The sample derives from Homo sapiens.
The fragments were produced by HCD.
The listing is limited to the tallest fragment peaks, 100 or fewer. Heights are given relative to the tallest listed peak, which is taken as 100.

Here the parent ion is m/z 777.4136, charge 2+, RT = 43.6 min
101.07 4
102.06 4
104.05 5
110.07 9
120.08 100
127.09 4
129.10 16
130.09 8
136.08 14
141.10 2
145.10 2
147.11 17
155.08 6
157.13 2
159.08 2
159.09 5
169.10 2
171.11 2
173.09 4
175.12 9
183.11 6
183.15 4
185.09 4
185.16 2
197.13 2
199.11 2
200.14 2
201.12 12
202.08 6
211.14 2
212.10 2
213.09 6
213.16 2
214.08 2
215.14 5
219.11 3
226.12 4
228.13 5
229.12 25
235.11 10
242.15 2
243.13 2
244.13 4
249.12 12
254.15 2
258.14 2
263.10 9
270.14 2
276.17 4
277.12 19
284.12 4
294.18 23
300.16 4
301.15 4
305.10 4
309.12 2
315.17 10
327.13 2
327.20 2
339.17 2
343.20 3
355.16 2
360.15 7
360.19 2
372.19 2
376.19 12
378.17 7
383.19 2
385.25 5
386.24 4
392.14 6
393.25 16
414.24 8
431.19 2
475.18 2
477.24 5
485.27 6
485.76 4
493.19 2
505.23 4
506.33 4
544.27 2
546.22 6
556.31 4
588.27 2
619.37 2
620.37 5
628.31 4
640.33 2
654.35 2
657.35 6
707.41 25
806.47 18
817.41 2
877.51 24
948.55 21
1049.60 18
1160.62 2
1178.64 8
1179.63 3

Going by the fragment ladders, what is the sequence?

The precursor appears at m/z 777.4136 with charge 2+; its neutral mass is 1552.813 Da.

y-ion series, C-terminus onward, starting at 19.018 (water plus a proton):
y1 147.11: +128.09 = K
y2 294.18: +147.07 = F
y3 393.25: +99.07 = V
y4 506.33: +113.08 = L/I
y5 620.37: +114.04 = N
y6 707.41: +87.04 = S
y7 806.47: +99.06 = V
y8 877.51: +71.04 = A
y9 948.55: +71.04 = A
y10 1049.60: +101.05 = T
y11 1178.64: +129.04 = E
Subtracting the last y ion from MH+: 375.18 = a stretch of undetermined residues

b ions in order from the N-terminus, measured from a proton (1.007):
b2 229.12: +228.11 = maybe D + L/I, or E + V, or M + P; order not shown
b3 376.19: +147.07 = F
b4 505.23: +129.04 = E

So far the sequence reads {228.11}FETAAVSNLVFK, with masses in place of the unread parts. Each L may be isoleucine.

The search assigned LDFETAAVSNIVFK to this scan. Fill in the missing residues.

Gap 228.11 -> LD (228.111)
The whole peptide comes to 1552.814 Da, against 1552.813 measured.

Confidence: confident, 99%
Peak identities: y1 (147.11), y2 (294.18), y3 (393.25), y4 (506.33), y5 (620.37), y6 (707.41), y7 (806.47), y8 (877.51), y9 (948.55), y10 (1049.60), y11 (1178.64), b2 (229.12), b3 (376.19), b4 (505.23), y1-H2O (129.10), y1-NH3 (130.09), y2-H2O (276.17), y11-H2O (1160.62), y12-H2O++ (654.35), b5-H2O (588.27), a2 (201.12), a4 (477.24), internal-TA-CO (145.10), internal-TA-H2O (155.08), internal-AV (171.11), internal-TA (173.09), internal-IV-CO (185.16), internal-NI-CO (200.14), internal-SN (202.08), internal-IV (213.16), internal-TAA-H2O (226.12), internal-NI (228.13), internal-DF-CO (235.11), internal-AAV (242.15), internal-TAA (244.13), internal-FE-CO (249.12), internal-AVS (258.14), internal-DF (263.10), internal-FE (277.12), internal-VSN (301.15), internal-SNI (315.17), internal-NIV (327.20), internal-TAAV (343.20), internal-FET-H2O (360.15), internal-AVSN (372.19), internal-FET (378.17), internal-DFE (392.14), internal-VSNI (414.24), internal-DFET (493.19), imm(E) (102.06), imm(F) (120.08)